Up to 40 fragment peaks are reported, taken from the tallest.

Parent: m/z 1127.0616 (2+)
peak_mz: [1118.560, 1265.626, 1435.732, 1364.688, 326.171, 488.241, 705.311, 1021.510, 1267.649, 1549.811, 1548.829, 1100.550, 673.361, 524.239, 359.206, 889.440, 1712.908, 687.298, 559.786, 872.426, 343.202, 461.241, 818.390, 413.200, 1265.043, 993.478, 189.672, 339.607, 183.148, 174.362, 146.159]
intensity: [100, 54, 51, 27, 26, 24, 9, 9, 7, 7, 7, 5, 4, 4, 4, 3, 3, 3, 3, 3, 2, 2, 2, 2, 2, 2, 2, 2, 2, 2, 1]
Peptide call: ESPLDYIAVFPPHIADEPSR (90%)
Matched intensity: 89%; Cleavages seen: 8 of 19; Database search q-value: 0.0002; Protein: Flavin reductase (NADPH) (LOC113504959, A0A7E5WRL5); Protein positions: 141-160; Organism: Trichoplusia ni; Measured neutral mass: 2252.109 Da; Residues whose order the peaks leave open: E1-Y6, P12-D16, P18-R20
Labelled peaks: [(359.206, "y3"), (488.241, "y4"), (1021.510, "y9"), (1118.560, "y10"), (559.786, "y10 2+"), (1265.626, "y11"), (1364.688, "y12"), (1435.732, "y13"), (1548.829, "y14"), (705.311, "b6"), (818.390, "b7"), (889.440, "b8"), (1100.550, "y10-H2O"), (524.239, "b5-H2O"), (687.298, "b6-H2O"), (326.171, "int(PLD)"), (673.361, "int(PLDYIA)")]

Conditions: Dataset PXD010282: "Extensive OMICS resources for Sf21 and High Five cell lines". Species in the dataset: Spodoptera frugiperda and Trichoplusia ni. Recorded for this sample: strain: High Five; material: cells; extract: tryptic peptides, high pH reversed-phase prefractionated; method: MaxQuant Andromeda peak list, HCD FTMS. The enzyme used for digestion was trypsin. Peaks come from MaxQuant's processed lists, in which most multiply charged fragments are given as 1+.